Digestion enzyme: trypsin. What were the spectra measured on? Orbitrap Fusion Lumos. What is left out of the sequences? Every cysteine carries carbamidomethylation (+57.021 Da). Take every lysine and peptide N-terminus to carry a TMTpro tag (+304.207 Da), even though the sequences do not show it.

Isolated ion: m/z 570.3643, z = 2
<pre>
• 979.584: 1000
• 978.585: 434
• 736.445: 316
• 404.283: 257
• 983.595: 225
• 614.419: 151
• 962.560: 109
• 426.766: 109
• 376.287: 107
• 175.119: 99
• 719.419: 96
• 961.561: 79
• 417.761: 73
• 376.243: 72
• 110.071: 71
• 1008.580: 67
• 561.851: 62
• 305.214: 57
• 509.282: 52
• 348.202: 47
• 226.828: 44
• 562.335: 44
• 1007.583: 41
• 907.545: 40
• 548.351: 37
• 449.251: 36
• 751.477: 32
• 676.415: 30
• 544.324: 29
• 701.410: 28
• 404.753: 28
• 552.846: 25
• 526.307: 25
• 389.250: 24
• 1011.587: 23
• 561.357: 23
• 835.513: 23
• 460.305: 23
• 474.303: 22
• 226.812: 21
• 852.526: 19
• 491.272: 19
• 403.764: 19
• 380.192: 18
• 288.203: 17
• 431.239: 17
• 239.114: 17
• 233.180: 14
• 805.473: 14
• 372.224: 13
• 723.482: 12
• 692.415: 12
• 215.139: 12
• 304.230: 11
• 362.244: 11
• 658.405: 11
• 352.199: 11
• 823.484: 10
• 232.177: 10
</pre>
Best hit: VPLHTLR
Chance of being right: 99%
Elemental formula: C46[13C]7H91N13[15N]2O12
Mass error: -0.6 ppm
Intensity explained: 42%
Bonds covered: 5 of 6
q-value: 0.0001
Protein match: Small ribosomal subunit protein uS3 (rpsC, Q6MJ20)
Position in protein: 173-179
Organism: Bdellovibrio bacteriovorus
Residues whose order the peaks leave open: P2-L3
Peak assignments: {"175.119": "y1+", "288.203": "y2+", "389.250": "y3+", "526.307": "y4+", "736.445": "y6+", "404.283": "b1+", "614.419": "b3+", "751.477": "b4+", "376.243": "b4++", "852.526": "b5+", "426.766": "b5++", "372.224": "y3-NH3+", "509.282": "y4-NH3+", "719.419": "y6-NH3+", "417.761": "b5-H2O++", "474.303": "b6-H2O++", "376.287": "a1+", "723.482": "a4+", "561.357": "p-H2O++", "561.851": "p-NH3++", "348.202": "int. PLH", "352.199": "int. LHT", "449.251": "int. PLHT", "562.335": "int. PLHTL", "110.071": "H immonium", "305.214": "whole tag"}